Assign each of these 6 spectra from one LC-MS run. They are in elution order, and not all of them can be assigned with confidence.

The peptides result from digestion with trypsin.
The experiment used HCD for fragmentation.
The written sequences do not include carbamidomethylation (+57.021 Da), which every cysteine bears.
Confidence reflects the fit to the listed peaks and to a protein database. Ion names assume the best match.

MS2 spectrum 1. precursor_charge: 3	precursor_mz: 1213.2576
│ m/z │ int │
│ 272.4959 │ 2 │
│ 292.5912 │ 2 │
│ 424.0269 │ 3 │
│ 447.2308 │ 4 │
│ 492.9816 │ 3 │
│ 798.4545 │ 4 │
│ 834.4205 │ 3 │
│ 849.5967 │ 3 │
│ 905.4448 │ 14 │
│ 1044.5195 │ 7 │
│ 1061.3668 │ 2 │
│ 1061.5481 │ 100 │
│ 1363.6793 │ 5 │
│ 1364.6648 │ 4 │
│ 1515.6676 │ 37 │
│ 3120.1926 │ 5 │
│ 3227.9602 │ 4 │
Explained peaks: none
Putative peptide: not identified
Observed mass: 3636.751 Da

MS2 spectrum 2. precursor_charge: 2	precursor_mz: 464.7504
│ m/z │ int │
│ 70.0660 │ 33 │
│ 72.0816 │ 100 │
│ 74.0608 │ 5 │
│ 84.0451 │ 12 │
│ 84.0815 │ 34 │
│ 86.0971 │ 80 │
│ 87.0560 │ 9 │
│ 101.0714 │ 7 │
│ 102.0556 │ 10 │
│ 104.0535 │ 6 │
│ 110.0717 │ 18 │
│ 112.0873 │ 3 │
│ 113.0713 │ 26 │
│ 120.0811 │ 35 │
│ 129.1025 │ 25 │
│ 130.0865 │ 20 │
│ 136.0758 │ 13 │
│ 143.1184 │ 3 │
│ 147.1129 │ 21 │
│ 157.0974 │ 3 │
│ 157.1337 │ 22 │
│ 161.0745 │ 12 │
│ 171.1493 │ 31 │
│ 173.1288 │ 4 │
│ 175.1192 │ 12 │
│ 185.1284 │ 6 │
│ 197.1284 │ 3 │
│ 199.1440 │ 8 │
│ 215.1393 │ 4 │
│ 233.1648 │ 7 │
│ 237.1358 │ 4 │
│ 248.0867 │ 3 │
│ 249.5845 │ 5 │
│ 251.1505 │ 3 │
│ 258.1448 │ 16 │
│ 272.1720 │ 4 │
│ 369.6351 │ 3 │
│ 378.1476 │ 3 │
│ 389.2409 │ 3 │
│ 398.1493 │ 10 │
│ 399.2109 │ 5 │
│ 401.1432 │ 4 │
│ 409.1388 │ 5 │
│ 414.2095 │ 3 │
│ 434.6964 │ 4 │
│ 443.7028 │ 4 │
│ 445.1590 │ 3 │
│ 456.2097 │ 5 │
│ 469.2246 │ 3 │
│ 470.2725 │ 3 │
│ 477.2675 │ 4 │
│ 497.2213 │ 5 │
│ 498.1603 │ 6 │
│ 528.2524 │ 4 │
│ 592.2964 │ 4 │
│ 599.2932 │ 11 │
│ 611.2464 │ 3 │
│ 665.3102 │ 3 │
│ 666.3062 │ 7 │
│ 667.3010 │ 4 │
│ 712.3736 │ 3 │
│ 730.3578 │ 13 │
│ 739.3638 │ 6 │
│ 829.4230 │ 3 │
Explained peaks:
y1: 147.1129
y4: 470.2725
y6: 730.3578
y7: 829.4230
b2: 199.1440
y1-H2O: 129.1025
y1-NH3: 130.0865
a2: 171.1493
int(MEH): 398.1493
int(VMEH): 497.2213
Imm-V: 72.0816
Imm-E-H2O: 84.0451
Imm-K-NH3: 84.0815
Imm-E: 102.0556
Imm-M: 104.0535
Imm-H: 110.0717
Putative peptide: VVMEHVSK
Confidence in the match: 55%
Alternatives: anything else (confidence 45%)
Observed mass: 927.486 Da

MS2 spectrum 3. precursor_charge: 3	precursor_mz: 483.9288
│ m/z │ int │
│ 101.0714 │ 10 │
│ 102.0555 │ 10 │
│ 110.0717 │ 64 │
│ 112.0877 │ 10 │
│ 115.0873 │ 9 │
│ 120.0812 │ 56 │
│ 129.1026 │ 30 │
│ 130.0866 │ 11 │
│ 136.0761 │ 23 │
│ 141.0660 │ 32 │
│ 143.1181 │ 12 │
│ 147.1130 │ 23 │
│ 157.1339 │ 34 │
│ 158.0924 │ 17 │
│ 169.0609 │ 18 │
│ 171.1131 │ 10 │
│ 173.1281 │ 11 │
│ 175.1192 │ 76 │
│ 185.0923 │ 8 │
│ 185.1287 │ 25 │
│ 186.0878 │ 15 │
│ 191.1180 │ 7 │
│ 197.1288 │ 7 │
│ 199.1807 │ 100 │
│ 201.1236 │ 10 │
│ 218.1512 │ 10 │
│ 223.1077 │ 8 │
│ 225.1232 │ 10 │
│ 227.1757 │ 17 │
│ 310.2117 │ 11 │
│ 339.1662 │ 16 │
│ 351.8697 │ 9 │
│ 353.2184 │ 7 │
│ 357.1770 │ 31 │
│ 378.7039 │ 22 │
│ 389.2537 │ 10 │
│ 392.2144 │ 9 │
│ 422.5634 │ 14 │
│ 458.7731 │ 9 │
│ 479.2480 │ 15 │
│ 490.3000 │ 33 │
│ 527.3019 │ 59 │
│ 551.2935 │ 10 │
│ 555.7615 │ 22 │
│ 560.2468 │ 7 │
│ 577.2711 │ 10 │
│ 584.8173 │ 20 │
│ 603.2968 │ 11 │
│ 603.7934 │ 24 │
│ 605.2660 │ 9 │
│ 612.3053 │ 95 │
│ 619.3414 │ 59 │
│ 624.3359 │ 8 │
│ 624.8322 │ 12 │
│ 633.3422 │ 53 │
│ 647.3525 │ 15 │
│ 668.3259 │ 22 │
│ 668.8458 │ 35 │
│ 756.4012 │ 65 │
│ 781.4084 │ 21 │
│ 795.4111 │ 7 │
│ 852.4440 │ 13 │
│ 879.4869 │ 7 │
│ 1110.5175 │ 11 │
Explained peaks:
y1: 175.1192
y3: 389.2537
y4: 490.3000
y5: 619.3414
y6: 756.4012
y6^2: 378.7039
y9: 1110.5175
y9^2: 555.7615
y10^2: 612.3053
y11^2: 668.8458
b2: 227.1757
y1-NH3: 158.0924
y10-H2O^2: 603.2968
y10-NH3^2: 603.7934
a2: 199.1807
Imm-Q: 101.0714
Imm-E: 102.0555
Imm-H: 110.0717
Imm-R-NH3: 112.0877
Putative peptide: IILN[Ammonia-loss]EQHETTIR
Confidence in the match: 50%
Alternatives: IILNEQ[Ammonia-loss]HETTIR (confidence 20%); anything else (confidence 30%)
Observed mass: 1448.765 Da

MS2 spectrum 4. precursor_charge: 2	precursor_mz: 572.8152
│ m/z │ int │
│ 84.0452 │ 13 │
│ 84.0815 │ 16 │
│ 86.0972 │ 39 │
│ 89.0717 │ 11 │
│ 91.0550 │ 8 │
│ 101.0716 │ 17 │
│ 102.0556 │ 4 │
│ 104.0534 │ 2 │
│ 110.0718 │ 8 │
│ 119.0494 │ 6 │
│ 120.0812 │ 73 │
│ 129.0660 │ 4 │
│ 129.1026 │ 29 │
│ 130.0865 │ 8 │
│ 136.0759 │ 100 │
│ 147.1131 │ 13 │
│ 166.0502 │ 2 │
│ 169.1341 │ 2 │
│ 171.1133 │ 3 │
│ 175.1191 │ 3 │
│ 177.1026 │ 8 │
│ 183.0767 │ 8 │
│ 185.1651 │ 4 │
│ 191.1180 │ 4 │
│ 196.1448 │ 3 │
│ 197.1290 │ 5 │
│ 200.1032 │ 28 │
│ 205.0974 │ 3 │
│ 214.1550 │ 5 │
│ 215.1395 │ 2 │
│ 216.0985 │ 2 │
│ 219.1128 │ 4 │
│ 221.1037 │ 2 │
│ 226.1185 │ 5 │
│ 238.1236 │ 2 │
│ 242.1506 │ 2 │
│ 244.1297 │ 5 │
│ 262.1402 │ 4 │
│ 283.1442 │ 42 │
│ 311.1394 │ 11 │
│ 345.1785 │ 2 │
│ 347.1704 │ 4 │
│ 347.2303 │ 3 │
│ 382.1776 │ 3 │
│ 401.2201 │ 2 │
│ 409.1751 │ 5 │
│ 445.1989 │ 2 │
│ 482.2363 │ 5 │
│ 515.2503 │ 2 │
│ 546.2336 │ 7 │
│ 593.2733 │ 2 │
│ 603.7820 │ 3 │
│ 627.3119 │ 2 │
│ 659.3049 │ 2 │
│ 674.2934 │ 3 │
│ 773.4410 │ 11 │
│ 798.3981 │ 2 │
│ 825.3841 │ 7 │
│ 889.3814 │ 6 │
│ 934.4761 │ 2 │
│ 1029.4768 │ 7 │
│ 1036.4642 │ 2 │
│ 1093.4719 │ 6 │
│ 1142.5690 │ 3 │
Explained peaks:
y1: 147.1131
y3: 347.2303
y7: 773.4410
b2: 129.0660
b8: 798.3981
y1-H2O: 129.1026
y1-NH3: 130.0865
b5-H2O^2: 226.1185
a2: 101.0716
a3: 216.0985
Imm-K-NH3: 84.0815
Imm-L/I: 86.0972
Putative peptide: AGDKPTLDSLK
Confidence in the match: 30%
Alternatives: anything else (confidence 70%)
Observed mass: 1143.616 Da

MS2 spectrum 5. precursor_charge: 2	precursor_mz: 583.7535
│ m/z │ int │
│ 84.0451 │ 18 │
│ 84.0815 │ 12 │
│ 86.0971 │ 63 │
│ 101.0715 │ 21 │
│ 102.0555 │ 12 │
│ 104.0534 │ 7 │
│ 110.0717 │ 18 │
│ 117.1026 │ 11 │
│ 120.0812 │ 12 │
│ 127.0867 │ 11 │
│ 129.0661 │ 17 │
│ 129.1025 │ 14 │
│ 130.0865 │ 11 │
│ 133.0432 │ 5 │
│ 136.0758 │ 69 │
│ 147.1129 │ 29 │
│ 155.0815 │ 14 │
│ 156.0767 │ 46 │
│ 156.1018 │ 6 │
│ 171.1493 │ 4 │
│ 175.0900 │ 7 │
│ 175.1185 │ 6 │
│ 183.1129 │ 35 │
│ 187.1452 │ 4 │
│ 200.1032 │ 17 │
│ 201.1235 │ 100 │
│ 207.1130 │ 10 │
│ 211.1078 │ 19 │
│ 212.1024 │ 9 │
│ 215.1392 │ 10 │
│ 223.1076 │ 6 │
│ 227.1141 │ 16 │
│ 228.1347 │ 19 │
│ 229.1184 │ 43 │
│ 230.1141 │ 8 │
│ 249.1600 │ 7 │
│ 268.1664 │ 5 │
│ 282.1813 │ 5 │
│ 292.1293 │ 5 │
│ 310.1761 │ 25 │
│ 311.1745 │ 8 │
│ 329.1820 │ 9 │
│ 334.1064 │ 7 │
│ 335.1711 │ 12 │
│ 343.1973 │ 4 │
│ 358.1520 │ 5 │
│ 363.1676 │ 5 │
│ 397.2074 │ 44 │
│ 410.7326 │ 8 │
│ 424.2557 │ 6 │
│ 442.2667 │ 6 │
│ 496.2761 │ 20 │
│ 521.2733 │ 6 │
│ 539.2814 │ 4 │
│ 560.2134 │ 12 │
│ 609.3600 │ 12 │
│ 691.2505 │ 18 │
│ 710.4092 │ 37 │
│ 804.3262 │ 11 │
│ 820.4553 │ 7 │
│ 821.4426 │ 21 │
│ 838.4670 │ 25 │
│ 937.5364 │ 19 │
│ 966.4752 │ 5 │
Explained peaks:
y1: 156.0767
y2: 227.1141
y3: 358.1520
y5: 560.2134
y6: 691.2505
b2: 129.0661
b3: 200.1032
b4: 363.1676
a2: 101.0715
a4: 335.1711
int(GAY): 292.1293
int(MSD): 334.1064
Imm-L/I: 86.0971
Imm-M: 104.0534
Imm-H: 110.0717
Imm-Y: 136.0758
Putative peptide: AGAYLMSDMAH
Confidence in the match: 99%
Alternatives: -
Molecular formula: C49H75N13O16S2
Observed mass: 1165.492 Da
Residues whose order the peaks leave open: A1-G2, S7-D8

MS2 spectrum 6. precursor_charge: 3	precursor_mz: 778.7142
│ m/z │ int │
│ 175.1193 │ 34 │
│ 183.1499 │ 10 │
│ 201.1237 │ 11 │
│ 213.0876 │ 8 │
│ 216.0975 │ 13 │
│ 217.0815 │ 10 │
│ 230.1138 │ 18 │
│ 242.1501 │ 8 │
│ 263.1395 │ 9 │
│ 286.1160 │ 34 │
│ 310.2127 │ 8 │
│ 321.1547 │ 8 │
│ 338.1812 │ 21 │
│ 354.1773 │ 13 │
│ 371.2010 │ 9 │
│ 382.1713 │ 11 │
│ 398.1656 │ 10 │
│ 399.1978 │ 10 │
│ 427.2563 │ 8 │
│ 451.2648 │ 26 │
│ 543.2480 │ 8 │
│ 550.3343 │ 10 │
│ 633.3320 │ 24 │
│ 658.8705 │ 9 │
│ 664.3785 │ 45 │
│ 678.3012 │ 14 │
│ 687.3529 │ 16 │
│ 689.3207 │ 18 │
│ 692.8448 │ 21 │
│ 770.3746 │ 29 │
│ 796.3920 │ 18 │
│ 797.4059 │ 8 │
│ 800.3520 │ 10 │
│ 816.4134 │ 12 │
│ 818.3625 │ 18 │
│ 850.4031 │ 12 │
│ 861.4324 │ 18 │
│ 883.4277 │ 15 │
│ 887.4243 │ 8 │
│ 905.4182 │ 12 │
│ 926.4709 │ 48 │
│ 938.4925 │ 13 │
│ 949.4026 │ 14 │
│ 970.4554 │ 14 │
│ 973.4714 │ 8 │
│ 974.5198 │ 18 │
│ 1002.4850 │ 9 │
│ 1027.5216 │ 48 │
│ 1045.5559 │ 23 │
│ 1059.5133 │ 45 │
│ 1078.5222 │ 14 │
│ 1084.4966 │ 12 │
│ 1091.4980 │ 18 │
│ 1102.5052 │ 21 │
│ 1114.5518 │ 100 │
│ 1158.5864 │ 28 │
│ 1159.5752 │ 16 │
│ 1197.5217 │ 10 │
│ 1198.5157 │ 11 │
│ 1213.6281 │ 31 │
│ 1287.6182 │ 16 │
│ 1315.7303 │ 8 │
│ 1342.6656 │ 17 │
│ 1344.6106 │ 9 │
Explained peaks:
y1: 175.1193
y2: 338.1812
y3: 451.2648
y4: 550.3343
y5: 664.3785
y7: 926.4709
y8: 1027.5216
y9: 1114.5518
y10: 1213.6281
y11: 1342.6656
b3: 230.1138
y2-NH3: 321.1547
y13-H2O^2: 770.3746
y19-H2O^2: 1078.5222
int(QS): 216.0975
int(SE): 217.0815
Putative peptide: TGATCKVGQSEVSTFDNVIYR as its M+2 isotope
Confidence in the match: 95%
Alternatives: -
Molecular formula: C99H158N28O35S
Observed mass: 2333.121 Da (M+2 peak)
Residues whose order the peaks leave open: T1-A3, T4-S10, F15-D16